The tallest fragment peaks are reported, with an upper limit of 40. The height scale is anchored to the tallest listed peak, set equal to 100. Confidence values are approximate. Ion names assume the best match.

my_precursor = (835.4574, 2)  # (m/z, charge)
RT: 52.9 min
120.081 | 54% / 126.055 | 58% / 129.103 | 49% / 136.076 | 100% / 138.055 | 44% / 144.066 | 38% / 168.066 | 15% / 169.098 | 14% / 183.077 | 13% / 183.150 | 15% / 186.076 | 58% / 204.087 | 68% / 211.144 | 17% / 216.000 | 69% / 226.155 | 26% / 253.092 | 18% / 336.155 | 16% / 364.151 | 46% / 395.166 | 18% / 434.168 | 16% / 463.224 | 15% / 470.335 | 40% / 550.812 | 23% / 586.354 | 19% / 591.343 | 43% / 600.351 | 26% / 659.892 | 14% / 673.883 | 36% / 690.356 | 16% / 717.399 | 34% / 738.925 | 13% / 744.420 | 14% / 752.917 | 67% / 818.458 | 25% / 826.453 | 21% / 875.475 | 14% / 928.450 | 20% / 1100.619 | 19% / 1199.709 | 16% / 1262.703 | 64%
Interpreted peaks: 364.151: b3, 463.224: b4, 690.356: b6, 818.458: b7, 875.475: b8, 1100.619: b10, 550.812: b10++, 1199.709: b11, 600.351: b11++, 673.883: b12++, 717.399: b13++, 752.917: b14++, 183.077: b2-H2O, 591.343: b11-H2O++, 336.155: a3, 826.453: prec-H2O++, 226.155: int(PK), 120.081: immonium F, 136.076: immonium Y
Top candidate: (ac)-SAYVARKGPKVFSAF
Chance of being right: 99%
Next best: none in contention
Modifications: acetylation on the N-terminus; Monoisotopic mass: 1668.8988 Da; Error: +0.9 ppm; Matched intensity: 47%; Protein match: Cytochrome b-c1 complex subunit 7 (HERILL_LOCUS11150, A0A7R8UZ14); Position in protein: 2-16; Taxon: Hermetia illucens; Measured neutral mass: 1668.900 Da; Order not fixed by the main ion series: S1-Y3, A5-R6, P9-K10

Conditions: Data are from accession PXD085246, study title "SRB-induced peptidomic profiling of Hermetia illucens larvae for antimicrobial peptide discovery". Material from Hermetia illucens was analysed. Experimental condition: material: whole larvae; time: fifth-instar larvae, 24 h after challenge; treatment: untreated control; extract: 8 M urea lysate, ultrafiltration filtrate (peptides). Enzyme: none (no digestion step). Acquisition details: instrument Q Exactive HF-X, fragmentation HCD.